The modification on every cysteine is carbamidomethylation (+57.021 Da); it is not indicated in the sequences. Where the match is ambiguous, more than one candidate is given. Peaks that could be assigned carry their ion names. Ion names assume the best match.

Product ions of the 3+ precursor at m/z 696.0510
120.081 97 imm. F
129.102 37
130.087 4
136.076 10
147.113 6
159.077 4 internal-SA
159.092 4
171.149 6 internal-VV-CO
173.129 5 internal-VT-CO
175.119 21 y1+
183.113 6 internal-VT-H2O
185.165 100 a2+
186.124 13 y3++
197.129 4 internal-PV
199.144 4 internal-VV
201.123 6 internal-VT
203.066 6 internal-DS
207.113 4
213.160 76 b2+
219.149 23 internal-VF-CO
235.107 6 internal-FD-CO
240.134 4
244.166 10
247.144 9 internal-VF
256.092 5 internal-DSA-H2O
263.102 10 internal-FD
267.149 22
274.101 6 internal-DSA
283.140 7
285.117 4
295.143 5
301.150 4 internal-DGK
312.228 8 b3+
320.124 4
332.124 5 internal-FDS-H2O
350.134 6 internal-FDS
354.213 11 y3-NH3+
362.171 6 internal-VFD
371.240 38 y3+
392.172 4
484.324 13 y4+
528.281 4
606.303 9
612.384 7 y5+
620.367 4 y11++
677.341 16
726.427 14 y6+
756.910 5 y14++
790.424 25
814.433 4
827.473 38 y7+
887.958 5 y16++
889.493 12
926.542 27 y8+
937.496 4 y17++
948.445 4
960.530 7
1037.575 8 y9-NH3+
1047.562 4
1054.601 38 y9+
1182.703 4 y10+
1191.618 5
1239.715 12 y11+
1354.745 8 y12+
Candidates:
#1 LVVFDSADGKQVTNQLPVR 0.99
Mods: none; Formula: C92H152N26O29; Precursor mass error: +4.5 ppm; Intensity explained: 76%; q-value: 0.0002; Organism: Treponema denticola; Stretches of unproven order: L1-V2, F4-D5, S6-A7, P17-V18

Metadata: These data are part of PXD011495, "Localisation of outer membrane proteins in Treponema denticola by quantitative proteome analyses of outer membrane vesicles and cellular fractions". Origin (species): Treponema denticola ATCC 35405. Recorded for this sample: strain: ATCC 35405. Proteins were digested with trypsin. The instrument was Q Exactive.